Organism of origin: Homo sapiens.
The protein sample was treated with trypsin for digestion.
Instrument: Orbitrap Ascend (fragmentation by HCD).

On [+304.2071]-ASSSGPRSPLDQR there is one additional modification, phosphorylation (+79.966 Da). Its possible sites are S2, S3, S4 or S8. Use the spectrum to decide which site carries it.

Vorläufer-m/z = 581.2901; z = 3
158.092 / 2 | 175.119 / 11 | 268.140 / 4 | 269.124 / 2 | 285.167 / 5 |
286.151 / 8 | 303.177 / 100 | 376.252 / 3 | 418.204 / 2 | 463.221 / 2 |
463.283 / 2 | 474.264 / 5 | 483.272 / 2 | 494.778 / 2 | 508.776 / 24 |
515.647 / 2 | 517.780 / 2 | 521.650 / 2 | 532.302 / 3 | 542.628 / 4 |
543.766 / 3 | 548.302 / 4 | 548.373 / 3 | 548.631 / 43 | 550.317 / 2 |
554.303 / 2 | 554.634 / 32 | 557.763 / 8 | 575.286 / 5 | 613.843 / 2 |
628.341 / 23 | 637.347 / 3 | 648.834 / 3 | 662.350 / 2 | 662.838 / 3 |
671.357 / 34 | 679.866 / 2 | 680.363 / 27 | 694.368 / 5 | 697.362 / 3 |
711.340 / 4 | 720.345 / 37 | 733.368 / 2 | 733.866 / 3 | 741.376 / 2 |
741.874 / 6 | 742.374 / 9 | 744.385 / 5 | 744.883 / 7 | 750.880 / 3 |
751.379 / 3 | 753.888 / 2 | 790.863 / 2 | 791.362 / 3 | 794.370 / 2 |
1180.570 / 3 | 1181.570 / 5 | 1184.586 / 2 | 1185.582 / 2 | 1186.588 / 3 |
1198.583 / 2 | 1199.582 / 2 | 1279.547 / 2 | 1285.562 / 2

Compatible with b7(2+) at 474.264, b4 at 637.347 and b5 at 694.368: S8. Not compatible: S4. Modification at S8 explains b7(2+) at 474.264, b4 at 637.347 and b5 at 694.368; modification at S3 does not. What is seen for b7(2+) at 474.264, b4 at 637.347 and b5 at 694.368 fits S8 and does not fit S2. The modification is on S8: [+304.2071]-ASSSGPRS[+79.9663]PLDQR.

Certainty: 99%
Fragment matches:
303.177 y2
548.631 precursor-98(3+)
720.345 b11(2+)
671.357 b11-98(2+)
508.776 b8-98(2+)
628.341 y5
175.119 y1
557.763 b8(2+)
286.151 y2-17
285.167 y2-18
575.286 precursor-18(3+)
694.368 b5
474.264 b7(2+)
711.340 b11-18(2+)
662.838 b10(2+)
697.362 y6-98
637.347 b4
532.302 b3-18
376.252 b1
158.092 y1-17
463.283 b2
418.204 y3
550.317 b3
613.843 b10-98(2+)